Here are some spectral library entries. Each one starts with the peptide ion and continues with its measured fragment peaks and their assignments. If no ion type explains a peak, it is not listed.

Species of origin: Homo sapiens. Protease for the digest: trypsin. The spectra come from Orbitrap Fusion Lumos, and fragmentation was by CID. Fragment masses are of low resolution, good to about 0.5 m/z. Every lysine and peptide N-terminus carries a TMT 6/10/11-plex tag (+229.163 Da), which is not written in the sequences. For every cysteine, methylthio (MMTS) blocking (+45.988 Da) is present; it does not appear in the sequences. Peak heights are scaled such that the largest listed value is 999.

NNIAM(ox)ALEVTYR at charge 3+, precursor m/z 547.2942
321.91 (157) (b4^2)
338.25 (249) (y2)
390.84 (94) (y6^2)
395.32 (723) (b5^2)
426.55 (57) (y7^2)
430.88 (999) (b6^2)
439.26 (279) (y3)
458.29 (108) (b2)
487.45 (566) (b7^2)
499.97 (268) (y8^2)
535.40 (197) (y9^2)
538.42 (618) (y4)
551.95 (103) (b8^2)
571.41 (143) (b3)
601.44 (292) (b9^2)
642.58 (328) (b4)
651.92 (382) (b10^2)
667.34 (737) (y5)
668.46 (108) (y5 13C)
724.49 (56) (b11-H2O^2)
780.49 (190) (y6)
789.37 (103) (b5)
851.50 (165) (y7)
860.61 (382) (b6)
Est. probability: 99%